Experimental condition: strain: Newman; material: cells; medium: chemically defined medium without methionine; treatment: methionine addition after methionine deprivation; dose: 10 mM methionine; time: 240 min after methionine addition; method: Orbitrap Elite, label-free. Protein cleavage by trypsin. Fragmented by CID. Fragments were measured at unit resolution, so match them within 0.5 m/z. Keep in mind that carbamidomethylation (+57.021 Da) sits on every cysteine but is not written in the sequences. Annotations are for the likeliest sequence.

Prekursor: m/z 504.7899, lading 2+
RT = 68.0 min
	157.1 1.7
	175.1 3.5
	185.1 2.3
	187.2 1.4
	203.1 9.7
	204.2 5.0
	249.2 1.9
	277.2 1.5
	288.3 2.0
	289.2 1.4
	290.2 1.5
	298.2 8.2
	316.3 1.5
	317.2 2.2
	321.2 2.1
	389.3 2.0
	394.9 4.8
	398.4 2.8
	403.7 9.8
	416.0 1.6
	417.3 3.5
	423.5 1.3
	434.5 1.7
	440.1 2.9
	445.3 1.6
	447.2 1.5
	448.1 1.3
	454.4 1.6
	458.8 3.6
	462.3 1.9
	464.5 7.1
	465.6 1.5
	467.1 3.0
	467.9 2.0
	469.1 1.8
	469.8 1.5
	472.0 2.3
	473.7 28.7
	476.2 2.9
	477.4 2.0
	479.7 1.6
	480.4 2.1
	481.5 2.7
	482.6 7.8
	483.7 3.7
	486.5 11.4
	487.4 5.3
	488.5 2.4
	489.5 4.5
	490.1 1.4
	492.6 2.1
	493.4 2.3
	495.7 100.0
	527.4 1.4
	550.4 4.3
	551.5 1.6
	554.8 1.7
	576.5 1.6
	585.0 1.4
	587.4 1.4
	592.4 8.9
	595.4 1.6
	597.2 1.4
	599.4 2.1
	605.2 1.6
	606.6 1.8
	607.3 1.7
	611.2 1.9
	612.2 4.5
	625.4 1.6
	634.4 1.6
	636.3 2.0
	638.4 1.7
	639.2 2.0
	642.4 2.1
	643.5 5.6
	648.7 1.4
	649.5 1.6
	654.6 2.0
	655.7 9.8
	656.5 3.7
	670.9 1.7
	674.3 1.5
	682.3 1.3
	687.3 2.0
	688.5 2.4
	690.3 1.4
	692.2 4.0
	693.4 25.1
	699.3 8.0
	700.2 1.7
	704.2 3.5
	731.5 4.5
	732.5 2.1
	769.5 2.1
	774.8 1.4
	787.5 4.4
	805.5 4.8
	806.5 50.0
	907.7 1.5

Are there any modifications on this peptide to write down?
No reportable modification.

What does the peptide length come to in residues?
Number of residues: 9.

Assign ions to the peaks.
204.2  y2
317.2  y3
592.4  y5
693.4  y6
806.5  y7
403.7  y7(2+)
203.1  b2
417.3  b4
805.5  b7
185.1  b2-H2O
298.2  b3-H2O
787.5  b7-H2O
175.1  a2
288.3  a3
495.7  precursor-H2O(2+)

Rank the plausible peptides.
TTLTQFIGK
Match probability: 0.99

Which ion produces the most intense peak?
m/z 495.7 = precursor-H2O(2+); the whole peptide after loss of water.

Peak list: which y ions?
y2, y3, y5, y6 and y7.